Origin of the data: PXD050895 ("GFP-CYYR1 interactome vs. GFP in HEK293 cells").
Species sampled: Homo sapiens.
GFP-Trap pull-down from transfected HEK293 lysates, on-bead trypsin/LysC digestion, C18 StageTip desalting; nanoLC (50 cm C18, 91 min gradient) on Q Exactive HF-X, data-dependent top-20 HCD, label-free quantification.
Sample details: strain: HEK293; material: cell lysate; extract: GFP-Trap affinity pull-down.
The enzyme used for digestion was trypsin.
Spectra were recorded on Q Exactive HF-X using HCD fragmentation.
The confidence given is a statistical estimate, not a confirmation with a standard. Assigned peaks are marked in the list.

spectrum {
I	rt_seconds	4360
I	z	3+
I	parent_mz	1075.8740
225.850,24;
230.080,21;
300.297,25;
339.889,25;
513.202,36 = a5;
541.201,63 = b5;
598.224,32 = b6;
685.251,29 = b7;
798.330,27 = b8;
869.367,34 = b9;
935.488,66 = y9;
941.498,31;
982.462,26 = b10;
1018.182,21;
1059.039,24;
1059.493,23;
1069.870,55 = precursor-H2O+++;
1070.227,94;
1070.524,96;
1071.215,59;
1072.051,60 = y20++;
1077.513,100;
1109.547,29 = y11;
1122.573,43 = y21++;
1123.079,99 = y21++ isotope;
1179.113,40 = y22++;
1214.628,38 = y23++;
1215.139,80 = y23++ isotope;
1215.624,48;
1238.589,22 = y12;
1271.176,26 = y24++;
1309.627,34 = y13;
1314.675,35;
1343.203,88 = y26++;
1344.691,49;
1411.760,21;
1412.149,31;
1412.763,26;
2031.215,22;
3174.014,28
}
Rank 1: SSNDHGSLALTPRPQLELAESSPAASFLSSR, 90%
Mods: none
Elemental formula: C137H221N41O49
Calculated mass: 3224.6062 Da
Mass error: -1.9 ppm
Intensity explained: 54%
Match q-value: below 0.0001
Residues whose order the peaks leave open: S1-H5, P12-L18, P23-R31